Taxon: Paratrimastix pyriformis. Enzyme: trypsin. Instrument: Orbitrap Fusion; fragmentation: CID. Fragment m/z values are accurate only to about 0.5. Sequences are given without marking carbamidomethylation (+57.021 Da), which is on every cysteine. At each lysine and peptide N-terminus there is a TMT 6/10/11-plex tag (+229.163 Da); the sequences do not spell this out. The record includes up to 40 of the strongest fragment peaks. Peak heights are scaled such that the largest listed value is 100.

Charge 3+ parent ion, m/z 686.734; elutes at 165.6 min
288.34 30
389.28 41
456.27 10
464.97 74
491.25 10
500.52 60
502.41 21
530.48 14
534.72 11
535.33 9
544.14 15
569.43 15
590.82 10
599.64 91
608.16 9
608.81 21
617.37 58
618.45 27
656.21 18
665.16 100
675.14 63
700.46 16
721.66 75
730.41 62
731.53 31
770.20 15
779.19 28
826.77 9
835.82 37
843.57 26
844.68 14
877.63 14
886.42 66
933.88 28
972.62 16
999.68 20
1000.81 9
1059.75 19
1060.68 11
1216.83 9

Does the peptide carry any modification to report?
No modifications to list.

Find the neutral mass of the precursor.
Take the m/z, subtract 1.00728, multiply what remains by 3, and you get 2057.180 Da.

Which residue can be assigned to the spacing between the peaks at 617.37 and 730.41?
The interval measures 113.04 and matches leucine or isoleucine (L/I), residue mass 113.08.

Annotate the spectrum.
b11^2 665.16, b10-H2O^2 599.64, b12^2 721.66, b7^2 464.97, b15^2 886.42, y6 730.41, b8^2 500.52, y5 617.37, y3 389.28, b14^2 835.82, y6 13C 731.53, y2 288.34, b13^2 779.19, y5 13C 618.45, y7 843.57, b10^2 608.81, y4 502.41, b8 999.68, y9 1059.75, b4 700.46, y8 972.62, b3 569.43, b9^2 544.14, b13-H2O^2 770.20, y7 13C 844.68, y9^2 530.48, y9 13C 1060.68, b2 456.27, b8 13C 1000.81

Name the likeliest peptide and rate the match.
* LILMGNGASELIDLTIR	near certain, 99%

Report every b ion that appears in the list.
b2, b3, b4, b7, b8, b9, b10, b11, b12, b13, b14 and b15.

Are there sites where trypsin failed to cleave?
None were missed.

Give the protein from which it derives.
Histidinol-phosphate aminotransferase (PAPYR_5272, A0ABQ8UK18), residues 79 to 95.

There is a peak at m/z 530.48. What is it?
The signal at m/z 530.48 is annotated y9^2: the last 9 residues (SELIDLTIR), charge 2+.